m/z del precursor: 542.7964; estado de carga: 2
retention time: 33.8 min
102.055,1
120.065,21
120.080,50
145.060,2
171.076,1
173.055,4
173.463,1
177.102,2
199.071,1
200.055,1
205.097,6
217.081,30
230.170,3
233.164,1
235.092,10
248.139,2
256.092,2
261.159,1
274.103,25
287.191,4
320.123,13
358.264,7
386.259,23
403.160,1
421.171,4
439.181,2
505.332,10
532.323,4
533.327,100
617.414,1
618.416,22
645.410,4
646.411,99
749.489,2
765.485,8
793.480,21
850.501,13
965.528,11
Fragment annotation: 120.065 -> y1, 235.092 -> y2, 439.181 -> y4, 287.191 -> b1, 386.259 -> b2, 533.327 -> b3, 646.411 -> b4, 793.480 -> b5, 850.501 -> b6, 965.528 -> b7, 102.055 -> y1-H2O, 217.081 -> y2-H2O, 274.103 -> y3-H2O, 421.171 -> y4-H2O, 358.264 -> a2, 505.332 -> a3, 618.416 -> a4, 765.485 -> a5, 145.060 -> internal GD-CO, 173.055 -> internal GD, 177.102 -> internal FG-CO, 205.097 -> internal FG, 233.164 -> internal FI-CO, 261.159 -> internal FI, 320.123 -> internal FGD, 120.080 -> immonium F, 230.170 -> whole tag
What it could be:
* (+229.16)-GVFIFGDT, confident, 99%
Modified residues: a TMT 6/10/11-plex tag on the N-terminus
Molecular formula: C49[13C]4H78N9[15N]O14
Bond coverage: 7 of 7
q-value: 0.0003
Protein match: enoyl-[acyl-carrier-protein] reductase (CTHT_0013250, G0S1D9)
Protein's organism: Chaetomium thermophilum

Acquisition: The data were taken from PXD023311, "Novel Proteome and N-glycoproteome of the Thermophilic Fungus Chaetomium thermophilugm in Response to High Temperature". Source organism: Thermochaetoides thermophila. The sample: strain: CGMCC 3.17990; material: mycelium; medium: CCM medium; time: 3 days growth; temperature: 30, 50 and 55 °C mixed in one TMT set; fraction: 6. Digest: trypsin. Precursors were fragmented using HCD; instrument: Q Exactive Plus.